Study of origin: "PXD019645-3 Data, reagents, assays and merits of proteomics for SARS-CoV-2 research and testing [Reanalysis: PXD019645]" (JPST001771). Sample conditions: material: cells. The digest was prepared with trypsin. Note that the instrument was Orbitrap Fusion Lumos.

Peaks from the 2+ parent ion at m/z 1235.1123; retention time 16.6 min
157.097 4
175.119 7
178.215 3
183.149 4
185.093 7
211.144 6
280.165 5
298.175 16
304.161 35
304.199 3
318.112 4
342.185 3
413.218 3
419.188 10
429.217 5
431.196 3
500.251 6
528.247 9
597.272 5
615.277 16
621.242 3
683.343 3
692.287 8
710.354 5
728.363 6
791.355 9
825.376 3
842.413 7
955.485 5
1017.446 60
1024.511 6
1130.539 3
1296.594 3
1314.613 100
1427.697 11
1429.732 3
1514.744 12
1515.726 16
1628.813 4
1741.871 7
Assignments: 1314.613 = y12; 1017.446 = y9; 304.161 = y2; 615.277 = b6; 298.175 = b3; 1514.744 = y14; 1427.697 = y13; 419.188 = y3; 791.355 = y7; 528.247 = internal PIMAD; 692.287 = y6; 175.119 = y1; 185.093 = b2; 842.413 = b8; 1741.871 = y16; 211.144 = internal PI; 728.363 = b7; 500.251 = b5; 1024.511 = b10-H2O; 429.217 = b4; 710.354 = b7-H2O; 955.485 = b9; 280.165 = b3-H2O; 597.272 = b6-H2O; 318.112 = internal MAD; 183.149 = internal PI-CO; 157.097 = a2; 825.376 = b8-NH3; 342.185 = internal PIM; 1296.594 = y12-H2O; 431.196 = internal IMAD; 621.242 = y5; 1130.539 = y10; 413.218 = internal PIMA
Sequences that fit: {"SPIMADLNLSLPSIPEVASDDER": "99%"}
Modified residues: none
Monoisotopic mass: 2468.2105 Da
Precursor mass error: -0.2 ppm
Matched intensity: 93%
Bonds covered: 18 of 22
Measured neutral mass: 2468.210 Da
Order not fixed by the main ion series: S1-P2, P12-S13, P15-E16, S19-D20